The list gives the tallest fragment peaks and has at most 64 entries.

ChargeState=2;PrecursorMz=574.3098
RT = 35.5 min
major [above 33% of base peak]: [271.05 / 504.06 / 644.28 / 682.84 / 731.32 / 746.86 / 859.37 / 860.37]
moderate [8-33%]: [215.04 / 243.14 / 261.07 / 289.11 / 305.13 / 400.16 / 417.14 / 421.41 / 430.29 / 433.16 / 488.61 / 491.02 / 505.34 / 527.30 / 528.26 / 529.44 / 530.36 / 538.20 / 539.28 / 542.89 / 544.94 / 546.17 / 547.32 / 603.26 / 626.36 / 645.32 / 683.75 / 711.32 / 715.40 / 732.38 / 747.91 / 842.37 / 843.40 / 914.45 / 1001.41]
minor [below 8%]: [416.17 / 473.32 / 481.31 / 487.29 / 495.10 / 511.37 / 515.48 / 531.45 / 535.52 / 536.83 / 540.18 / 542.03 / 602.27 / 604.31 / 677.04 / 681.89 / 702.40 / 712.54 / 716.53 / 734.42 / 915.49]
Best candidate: TVSESVQRNK
Conf.: confident
Molecular formula: C46H82N16O18
Matched intensity: 31%
Backbone bonds with an ion: 6 of 9
Observed mass: 1146.605 Da
Residues whose order the peaks leave open: T1-S3, Q7-R8
Explained peaks:
| m/z | ion |
|---|---|
| 261.07 | y2 |
| 644.28 | y5 |
| 731.32 | y6 |
| 860.37 | y7 |
| 504.06 | b5 |
| 603.26 | b6 |
| 1001.41 | b9 |
| 243.14 | y2-H2O |
| 400.16 | y3-NH3 |
| 527.30 | y4-H2O |
| 842.37 | y7-H2O |
| 417.14 | b4 or y3 |
| 604.31 | b6 isotope |
| 645.32 | y5 isotope |
| 732.38 | y6 isotope |

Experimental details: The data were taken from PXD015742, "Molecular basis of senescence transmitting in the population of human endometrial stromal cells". The sample originates from Homo sapiens. Recorded for this sample: strain: endometrial stromal cells from menstrual blood; material: conditioned medium (secretome); treatment: sublethal H2O2 oxidative stress (senescent); time: 7 days after oxidative stress; medium: serum-free DMEM/F12, 16 h conditioning. The digesting enzyme was trypsin. MS used: LTQ Orbitrap Velos. Fragment masses are of low resolution, good to about 0.5 m/z.